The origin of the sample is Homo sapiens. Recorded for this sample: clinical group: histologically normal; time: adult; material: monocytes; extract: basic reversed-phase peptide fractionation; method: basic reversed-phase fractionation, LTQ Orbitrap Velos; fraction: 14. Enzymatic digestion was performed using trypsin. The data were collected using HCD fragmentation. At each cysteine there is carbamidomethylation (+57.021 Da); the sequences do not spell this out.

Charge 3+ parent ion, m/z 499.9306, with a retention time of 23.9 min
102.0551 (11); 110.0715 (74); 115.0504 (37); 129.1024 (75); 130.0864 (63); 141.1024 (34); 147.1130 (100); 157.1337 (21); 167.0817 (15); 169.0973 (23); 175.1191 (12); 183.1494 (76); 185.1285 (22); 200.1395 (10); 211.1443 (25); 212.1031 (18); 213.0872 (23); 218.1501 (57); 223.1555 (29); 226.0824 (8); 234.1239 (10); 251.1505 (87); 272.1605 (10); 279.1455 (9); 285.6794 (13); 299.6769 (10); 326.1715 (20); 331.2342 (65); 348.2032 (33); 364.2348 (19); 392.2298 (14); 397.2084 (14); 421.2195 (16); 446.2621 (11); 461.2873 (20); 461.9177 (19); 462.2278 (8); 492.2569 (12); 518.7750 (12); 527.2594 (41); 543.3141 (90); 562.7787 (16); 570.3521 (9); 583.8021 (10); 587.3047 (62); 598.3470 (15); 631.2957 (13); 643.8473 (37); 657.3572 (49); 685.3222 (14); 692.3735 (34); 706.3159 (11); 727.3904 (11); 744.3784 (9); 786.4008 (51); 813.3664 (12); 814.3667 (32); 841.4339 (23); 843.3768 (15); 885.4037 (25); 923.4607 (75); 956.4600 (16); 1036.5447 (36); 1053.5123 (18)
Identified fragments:
* 147.1130 = y1
* 218.1501 = y2
* 331.2342 = y3
* 446.2621 = y4
* 543.3141 = y5
* 272.1605 = y5 2+
* 657.3572 = y6
* 786.4008 = y7
* 923.4607 = y8
* 1036.5447 = y9
* 518.7750 = y9 2+
* 587.3047 = y10 2+
* 643.8473 = y11 2+
* 692.3735 = y12 2+
* 461.9177 = y12 3+
* 115.0504 = b1
* 212.1031 = b2
* 841.4339 = b7
* 421.2195 = b7 2+
* 129.1024 = y1-H2O
* 130.0864 = y1-NH3
* 200.1395 = y2-H2O
* 157.1337 = internal LA-CO
* 183.1494 = internal PL-CO
* 185.1285 = internal LA
* 211.1443 = internal PL
* 213.0872 = internal PD
* 223.1555 = internal LH-CO
* 251.1505 = internal LH
* 326.1715 = internal PDL
* 348.2032 = internal PLH
* 364.2348 = internal LHL
* 397.2084 = internal PDLA
* 461.2873 = internal PLHL
* 598.3470 = internal PLHLH
* 727.3904 = internal PLHLHE
* 102.0551 = Imm-E
* 110.0715 = Imm-H
Ranking:
- (carb)-APLHLHENPDLAK - 0.99
Modified residues: carbamylation on the N-terminus | Formula: C66H104N20O20 | Mass error: -2.4 ppm | Cleavages seen: 12 of 12 | Protein's organism: Homo sapiens | Residues whose order the peaks leave open: none